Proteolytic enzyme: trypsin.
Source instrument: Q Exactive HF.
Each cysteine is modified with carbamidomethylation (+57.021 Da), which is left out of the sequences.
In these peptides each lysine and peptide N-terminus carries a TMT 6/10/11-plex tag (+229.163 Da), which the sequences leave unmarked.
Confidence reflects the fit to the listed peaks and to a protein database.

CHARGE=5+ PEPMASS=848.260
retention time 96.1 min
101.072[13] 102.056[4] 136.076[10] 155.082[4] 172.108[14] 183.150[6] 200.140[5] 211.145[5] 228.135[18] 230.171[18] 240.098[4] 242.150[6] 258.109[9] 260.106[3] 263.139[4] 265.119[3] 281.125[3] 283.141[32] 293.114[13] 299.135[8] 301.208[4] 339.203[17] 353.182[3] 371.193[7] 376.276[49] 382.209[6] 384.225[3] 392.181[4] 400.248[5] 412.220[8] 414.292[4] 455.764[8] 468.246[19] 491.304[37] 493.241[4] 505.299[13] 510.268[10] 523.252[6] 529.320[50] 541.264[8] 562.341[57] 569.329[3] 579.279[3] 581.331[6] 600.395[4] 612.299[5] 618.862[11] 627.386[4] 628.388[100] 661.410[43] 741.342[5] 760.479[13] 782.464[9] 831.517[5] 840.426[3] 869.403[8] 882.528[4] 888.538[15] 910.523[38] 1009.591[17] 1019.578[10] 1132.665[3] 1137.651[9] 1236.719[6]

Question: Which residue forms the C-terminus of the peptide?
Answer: K, lysine.

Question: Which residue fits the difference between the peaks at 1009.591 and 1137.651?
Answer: Subtraction gives 128.060, which matches the residue mass of glutamine (Q) (128.059).

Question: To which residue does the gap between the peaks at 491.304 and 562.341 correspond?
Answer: A difference of 71.037 is observed; it matches alanine (A), residue mass 71.037.

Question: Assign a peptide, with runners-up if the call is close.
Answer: AIDVPGQVQVYELQPSNLEAEQPLQEIMGAVVADK, 99%

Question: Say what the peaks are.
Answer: 101.072: imm. Q; 102.056: imm. E; 136.076: imm. Y; 155.082: int. PG; 183.150: int. PL-CO; 200.140: int. QV-CO; 211.145: int. PL; 228.135: int. QV; 230.171: tag ion; 240.098: int. EQ-H2O; 242.150: int. LQ; 258.109: int. EQ; 260.106: int. MGA; 263.139: int. VY; 265.119: int. YE-CO; 281.125: int. PSN-H2O; 283.141: int. PGQ; 293.114: int. YE; 299.135: int. PSN; 301.208: b1; 339.203: int. LQP; 353.182: int. ELQ-H2O; 371.193: int. ELQ; 376.276: y1; 382.209: int. VPGQ; 392.181: int. VYE; 412.220: int. PSNL; 414.292: b2; 468.246: int. ELQP; 491.304: y2; 510.268: int. PGQVQ; 529.320: b3; 541.264: int. PSNLE; 562.341: y3; 581.331: int. PLQEI; 600.395: a4; 612.299: int. PSNLEA; 628.388: b4; 661.410: y4; 760.479: y5; 782.464: b6; 831.517: y6; 882.528: a7; 888.538: y7; 910.523: b7; 1009.591: b8; 1019.578: y8; 1132.665: y9; 1137.651: b9; 1236.719: b10

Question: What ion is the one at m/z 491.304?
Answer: mz=491.304; ion=y2; description=the last 2 residues (DK), charge 1+

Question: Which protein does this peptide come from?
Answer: BAG family molecular chaperone regulator 3 (Bag3, Q9JLV1), residues 503 to 537.

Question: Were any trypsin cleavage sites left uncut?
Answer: It has none.

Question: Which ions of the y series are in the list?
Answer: y1, y2, y3, y4, y5, y6, y7, y8 and y9.